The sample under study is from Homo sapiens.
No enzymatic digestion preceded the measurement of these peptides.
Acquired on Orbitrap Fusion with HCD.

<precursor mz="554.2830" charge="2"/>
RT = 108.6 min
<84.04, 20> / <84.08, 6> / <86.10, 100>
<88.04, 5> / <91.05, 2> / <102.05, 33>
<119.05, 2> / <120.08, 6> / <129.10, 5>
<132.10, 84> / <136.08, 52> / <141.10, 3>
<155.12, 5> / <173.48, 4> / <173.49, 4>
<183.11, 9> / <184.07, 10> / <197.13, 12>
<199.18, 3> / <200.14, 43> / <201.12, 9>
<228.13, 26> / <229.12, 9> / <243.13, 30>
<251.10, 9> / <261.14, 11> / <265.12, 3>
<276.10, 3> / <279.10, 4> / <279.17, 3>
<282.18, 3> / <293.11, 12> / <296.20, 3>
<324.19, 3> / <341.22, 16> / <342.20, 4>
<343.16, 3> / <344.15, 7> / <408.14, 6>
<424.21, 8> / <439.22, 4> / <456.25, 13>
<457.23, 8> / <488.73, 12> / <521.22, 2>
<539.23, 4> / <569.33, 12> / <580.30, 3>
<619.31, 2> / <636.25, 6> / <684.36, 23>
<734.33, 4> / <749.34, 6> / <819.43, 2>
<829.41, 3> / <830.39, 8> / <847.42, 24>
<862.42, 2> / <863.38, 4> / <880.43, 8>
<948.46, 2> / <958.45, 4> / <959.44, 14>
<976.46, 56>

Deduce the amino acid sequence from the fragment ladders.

Charge 2+ and m/z 554.2830 put the neutral mass of the precursor at 1106.551 Da.

From a start of water plus a proton (19.018), the y ions read from the C-terminal end:
y1 132.10: +113.08 = L/I
y2 261.14: +129.04 = E
y3 424.21: +163.07 = Y
y4 539.23: +115.02 = D
y(n) 880.43: +341.20 = a stretch of undetermined residues
Beyond the last y ion, up to the whole peptide (MH+): 227.13 = possibly A + R, or L/I + N, or Q + V (order not shown)

With a proton (1.007) as the starting point, the b ladder from the N-terminus reads:
b2 228.13: +227.12 = possibly A + R, or L/I + N, or Q + V (order not shown)
b3 341.22: +113.09 = L/I
b4 456.25: +115.03 = D
b5 569.33: +113.08 = L/I
b6 684.36: +115.03 = D
b7 847.42: +163.06 = Y
b8 976.46: +129.04 = E
Final b -> MH+ less water: 113.09 = L/I

Result: [gap 227.12]LDLDYEL, incomplete where a mass is shown. L is written for L/I.

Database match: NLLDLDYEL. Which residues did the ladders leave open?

227.12 Da is NL, whose residues add up to 227.127.
The whole peptide comes to 1106.550 Da, against 1106.551 measured.

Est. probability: 99%
Annotation: 84.04 imm(E-H2O); 86.10 imm(L/I); 88.04 imm(D); 102.05 imm(E); 132.10 y1; 136.08 imm(Y); 200.14 a2; 201.12 LD-CO internal; 228.13 b2; 229.12 LD internal; 243.13 y2-H2O; 251.10 DY-CO internal; 261.14 y2; 265.12 YE-CO internal; 279.10 DY internal; 293.11 YE internal; 324.19 b3-NH3; 341.22 b3; 342.20 LLD internal; 344.15 DLD internal; 408.14 DYE internal; 424.21 y3; 439.22 b4-NH3; 456.25 b4; 457.23 LDLD internal; 521.22 y4-H2O; 539.23 y4; 569.33 b5; 684.36 b6; 749.34 y6-H2O; 819.43 a7; 829.41 b7-H2O; 830.39 b7-NH3; 847.42 b7; 862.42 y7-H2O; 880.43 y7; 948.46 a8; 958.45 b8-H2O; 959.44 b8-NH3; 976.46 b8